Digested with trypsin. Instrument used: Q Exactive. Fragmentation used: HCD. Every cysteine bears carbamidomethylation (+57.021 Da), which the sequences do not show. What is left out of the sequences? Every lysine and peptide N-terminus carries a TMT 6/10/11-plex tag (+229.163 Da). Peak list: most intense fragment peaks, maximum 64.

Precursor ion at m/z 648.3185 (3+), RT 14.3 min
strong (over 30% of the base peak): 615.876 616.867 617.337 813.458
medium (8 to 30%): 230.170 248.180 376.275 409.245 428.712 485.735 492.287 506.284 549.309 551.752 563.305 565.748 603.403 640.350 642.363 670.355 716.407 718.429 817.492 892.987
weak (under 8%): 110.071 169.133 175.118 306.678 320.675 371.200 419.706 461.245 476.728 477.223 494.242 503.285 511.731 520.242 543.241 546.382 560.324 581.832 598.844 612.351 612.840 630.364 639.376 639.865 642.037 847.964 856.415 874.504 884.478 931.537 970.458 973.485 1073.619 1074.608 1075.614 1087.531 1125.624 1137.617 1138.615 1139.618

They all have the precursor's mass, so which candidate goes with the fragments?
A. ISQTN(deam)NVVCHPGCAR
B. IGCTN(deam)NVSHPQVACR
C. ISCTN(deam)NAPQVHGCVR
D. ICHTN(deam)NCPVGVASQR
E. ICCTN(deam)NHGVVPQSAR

Which one? D, ICHTN(deam)NCPVGVASQR. Matching b and y ions: 1 for A, 1 for B, 1 for C, 16 for D and 5 for E.

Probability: 0.99
Peaks accounted for: immonium H (110.071) | y1 (175.118) | whole tag (230.170) | b3(2+) (320.675) | b4(2+) (371.200) | b5-18(2+) (419.706) | b5(2+) (428.712) | y4 (461.245) | b6-18(2+) (476.728) | b6-17(2+) (477.223) | b6(2+) (485.735) | b2 (503.285) | b7(2+) (565.748) | a3 (612.351) | y6 (617.337) | b3 (640.350) | y7 (716.407) | y8 (813.458) | b5 (856.415) | b6 (970.458) | y9 (973.485) | y10 (1087.531)